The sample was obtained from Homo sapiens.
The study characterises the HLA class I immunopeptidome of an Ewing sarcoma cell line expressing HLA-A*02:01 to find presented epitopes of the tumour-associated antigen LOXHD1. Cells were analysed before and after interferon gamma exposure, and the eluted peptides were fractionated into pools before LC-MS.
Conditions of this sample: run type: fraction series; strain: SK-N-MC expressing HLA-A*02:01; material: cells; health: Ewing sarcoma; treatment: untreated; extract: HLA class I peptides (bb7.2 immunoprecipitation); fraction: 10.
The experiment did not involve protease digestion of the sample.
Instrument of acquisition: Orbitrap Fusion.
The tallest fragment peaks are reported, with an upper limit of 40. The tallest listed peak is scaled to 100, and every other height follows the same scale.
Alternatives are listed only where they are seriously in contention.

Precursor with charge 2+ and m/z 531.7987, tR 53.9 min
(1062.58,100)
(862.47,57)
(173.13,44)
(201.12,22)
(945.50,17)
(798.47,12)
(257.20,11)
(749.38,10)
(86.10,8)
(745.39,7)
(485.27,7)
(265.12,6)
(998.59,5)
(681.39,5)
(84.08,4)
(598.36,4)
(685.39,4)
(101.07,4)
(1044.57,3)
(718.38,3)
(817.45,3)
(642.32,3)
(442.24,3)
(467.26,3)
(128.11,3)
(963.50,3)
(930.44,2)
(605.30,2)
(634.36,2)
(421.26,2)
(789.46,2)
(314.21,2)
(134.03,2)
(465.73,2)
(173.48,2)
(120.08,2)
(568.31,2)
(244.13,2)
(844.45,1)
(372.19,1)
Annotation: 265.12 y2; 634.36 y5; 749.38 y6; 862.47 y7; 201.12 b2; 314.21 b3; 685.39 b6; 798.47 b7; 945.50 b8; 844.45 y7-H2O; 173.13 a2; 1062.58 parent; 244.13 internal-DK; 372.19 internal-DKQ; 485.27 internal-LDKQ; 84.08 Imm-K-NH3; 86.10 Imm-L/I; 101.07 Imm-Q
Shortlist:
1. TVLDKQIM[+15.9949]V	99%
PTMs: oxidation on M8 | Elemental formula: C46H83N11O15S | Precursor error: +3.5 ppm | Intensity explained: 81% | Backbone bonds with an ion: 6 of 8 | Protein match: Kelch-like protein 15 (KLHL15, Q96M94) | Location: 538-546 | Species: Homo sapiens
Likely also present: RVADYIVKV, charge 2, m/z 531.82; its peaks: 442.24 b4; 605.30 b5; 718.38 b6; 817.45 b7